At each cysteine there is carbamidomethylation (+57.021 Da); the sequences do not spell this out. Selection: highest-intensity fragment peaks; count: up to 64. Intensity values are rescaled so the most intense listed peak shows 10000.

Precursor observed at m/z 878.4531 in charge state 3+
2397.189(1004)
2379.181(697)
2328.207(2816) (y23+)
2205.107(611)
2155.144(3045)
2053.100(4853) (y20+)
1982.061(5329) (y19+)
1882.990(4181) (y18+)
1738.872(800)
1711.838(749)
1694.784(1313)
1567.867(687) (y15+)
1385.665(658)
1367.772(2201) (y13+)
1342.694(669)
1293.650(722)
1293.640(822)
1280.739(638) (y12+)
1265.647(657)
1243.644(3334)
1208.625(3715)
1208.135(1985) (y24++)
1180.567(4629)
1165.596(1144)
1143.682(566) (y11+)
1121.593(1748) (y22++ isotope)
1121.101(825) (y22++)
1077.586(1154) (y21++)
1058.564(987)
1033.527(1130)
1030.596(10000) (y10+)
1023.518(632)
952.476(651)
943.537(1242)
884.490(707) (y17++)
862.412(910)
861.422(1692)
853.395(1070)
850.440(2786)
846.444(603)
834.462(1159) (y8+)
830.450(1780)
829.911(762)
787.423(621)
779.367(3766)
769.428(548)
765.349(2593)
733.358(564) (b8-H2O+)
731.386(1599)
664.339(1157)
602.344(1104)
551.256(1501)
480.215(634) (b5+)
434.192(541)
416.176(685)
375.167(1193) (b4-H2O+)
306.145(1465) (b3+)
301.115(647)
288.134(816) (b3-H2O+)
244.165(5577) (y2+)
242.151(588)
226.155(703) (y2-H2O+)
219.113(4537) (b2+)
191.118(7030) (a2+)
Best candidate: AFSSSTAVDEASISHIPVLSGFSVPK
Probability correct: 0.99
Modifications: none
Molecular formula: C118H185N29O39
Intensity explained: 53%
Backbone bonds with an ion: 15 of 25
Measured neutral mass: 2632.337 Da
Residues whose order the peaks leave open: A1-F2, E10-A11, S12-I13, P17-V18, L19-V24, P25-K26

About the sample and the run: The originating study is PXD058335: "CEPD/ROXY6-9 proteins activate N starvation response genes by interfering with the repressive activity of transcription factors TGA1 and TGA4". Sample organism: Arabidopsis thaliana. Roots labeled with 150 µM biotin for 1 h; streptavidin bead enrichment of biotinylated proteins, SDS-PAGE in-gel trypsin digest, C18 StageTip cleanup; nanoLC-MS/MS on Q Exactive HF, DDA top10 HCD. Conditions of this sample: strain: Col-0; material: root; treatment: biotin 150 µM, 1 h; extract: streptavidin pull-down of biotinylated proteins. Proteins were subjected to digestion with trypsin. Mass spectrometer: Q Exactive HF. Fragment m/z values are singly charged equivalents where a charge could be assigned, and as recorded otherwise.